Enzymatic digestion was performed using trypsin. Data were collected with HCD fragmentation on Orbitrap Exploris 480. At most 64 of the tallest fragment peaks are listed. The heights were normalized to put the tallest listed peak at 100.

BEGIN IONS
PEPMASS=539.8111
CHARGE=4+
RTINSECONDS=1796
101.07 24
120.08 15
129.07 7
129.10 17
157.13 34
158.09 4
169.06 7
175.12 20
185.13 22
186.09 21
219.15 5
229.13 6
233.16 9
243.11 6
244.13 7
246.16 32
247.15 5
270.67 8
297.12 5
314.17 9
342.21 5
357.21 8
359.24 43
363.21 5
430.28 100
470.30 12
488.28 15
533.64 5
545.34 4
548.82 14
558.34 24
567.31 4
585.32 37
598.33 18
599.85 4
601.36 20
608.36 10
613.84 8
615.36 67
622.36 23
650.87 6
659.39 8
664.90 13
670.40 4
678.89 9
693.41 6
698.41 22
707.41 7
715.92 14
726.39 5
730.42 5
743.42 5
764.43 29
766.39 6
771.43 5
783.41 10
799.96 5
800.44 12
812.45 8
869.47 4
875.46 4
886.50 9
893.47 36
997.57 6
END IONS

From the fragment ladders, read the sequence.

The 4+ precursor ion, m/z 539.8111, has neutral mass 2155.215 Da.

Beginning at water plus a proton (19.018), read the y ions from the C-terminus:
y1 175.12: +156.10 = R
y2 246.16: +71.04 = A
y3 359.24: +113.08 = L/I
y4 430.28: +71.04 = A
y5 558.34: +128.06 = Q
y6 615.36: +57.02 = G
y7 743.42: +128.06 = Q
y8 800.44: +57.02 = G
What is left from the last y ion to MH+: 1355.78 = an unread stretch

Reading from the N-terminal end, the b series starts at a proton (1.007):
b2 244.13: +243.12 = maybe D + K, or R + S; order not shown
b3 357.21: +113.08 = L/I
b4 470.30: +113.09 = L/I
b5 585.32: +115.02 = D
b6 698.41: +113.09 = L/I
b7 812.45: +114.04 = N
b8 869.47: +57.02 = G
b9 997.57: +128.10 = K

b 997.57 plus y 800.44 differs from the neutral mass plus two protons by 359.22 = an unread stretch

So far the sequence reads <gap 243.12>LLDLNGK<gap 359.22>GQGQALAR, with masses in place of the unread parts. L = Leu or Ile.

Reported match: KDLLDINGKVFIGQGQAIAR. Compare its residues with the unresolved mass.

243.12: KD, 243.122 by calculation
359.22: VFI, 359.221 by calculation
The whole peptide comes to 2155.211 Da, against 2155.215 measured.

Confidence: 99%
Peaks accounted for: immonium Q = 101.07, immonium F = 120.08, y1-NH3 = 158.09, y1 = 175.12, internal GQ = 186.09, y2-NH3 = 229.13, internal GQG = 243.11, b2 = 244.13, y2 = 246.16, y3-NH3 = 342.21, b3 = 357.21, y3 = 359.24, y4 = 430.28, b4 = 470.30, b15^3 = 533.64, b10^2 = 548.82, y5 = 558.34, b5-H2O = 567.31, b5 = 585.32, y6-NH3 = 598.33, b11-NH3^2 = 613.84, y6 = 615.36, b11^2 = 622.36, b12^2 = 678.89, b6 = 698.41, b13^2 = 707.41, y7-NH3 = 726.39, y7 = 743.42, b14^2 = 771.43, y8-NH3 = 783.41, b15^2 = 799.96, y8 = 800.44, b7 = 812.45, b8 = 869.47, b9 = 997.57
Further peaks fit a co-eluting peptide: ALEYLEIAR, charge 2, m/z 539.30; its peaks: b2 = 185.13, b3 = 314.17, y4 = 488.28, y5 = 601.36, y6 = 764.43, y7 = 893.47